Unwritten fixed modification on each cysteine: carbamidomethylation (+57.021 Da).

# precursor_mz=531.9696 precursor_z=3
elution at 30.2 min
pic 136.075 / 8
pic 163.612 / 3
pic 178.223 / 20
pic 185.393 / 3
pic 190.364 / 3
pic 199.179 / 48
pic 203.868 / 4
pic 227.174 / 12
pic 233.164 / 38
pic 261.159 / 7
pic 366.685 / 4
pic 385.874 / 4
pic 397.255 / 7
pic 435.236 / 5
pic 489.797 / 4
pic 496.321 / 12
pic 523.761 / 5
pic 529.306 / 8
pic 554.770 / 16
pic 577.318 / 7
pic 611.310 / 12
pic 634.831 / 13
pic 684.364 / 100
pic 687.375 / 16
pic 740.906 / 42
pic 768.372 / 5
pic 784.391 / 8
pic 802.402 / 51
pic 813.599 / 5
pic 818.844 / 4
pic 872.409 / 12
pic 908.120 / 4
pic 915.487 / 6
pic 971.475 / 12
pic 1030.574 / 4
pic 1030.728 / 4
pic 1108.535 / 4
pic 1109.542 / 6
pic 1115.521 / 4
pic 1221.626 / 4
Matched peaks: 199.179 a2, 227.174 b2, 397.255 y3, 496.321 y4, 577.318 y10++, 634.831 y11++, 684.364 y12++, 740.906 y13++
Assignment: LLVDRVASEDVHLK
Probability: 90%
Alternative assignments: none
Modifications: none
Precursor mass error: -1.0 ppm
Intensity explained: 45%
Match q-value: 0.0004
Taxon: Mycolicibacterium smegmatis
Observed mass: 1592.887 Da

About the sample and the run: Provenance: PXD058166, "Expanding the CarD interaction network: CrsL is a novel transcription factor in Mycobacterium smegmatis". Sample: Mycolicibacterium smegmatis. Recorded for this sample: material: cells; genotype: wild type (untagged); time: stationary phase (24 h); medium: Middlebrook 7H9 with 0.2% glycerol and 0.05% Tween 80; extract: anti-FLAG immunoprecipitation eluate. Protease: trypsin. Mass spectrometer: Orbitrap Fusion Lumos. Fragmentation method: HCD.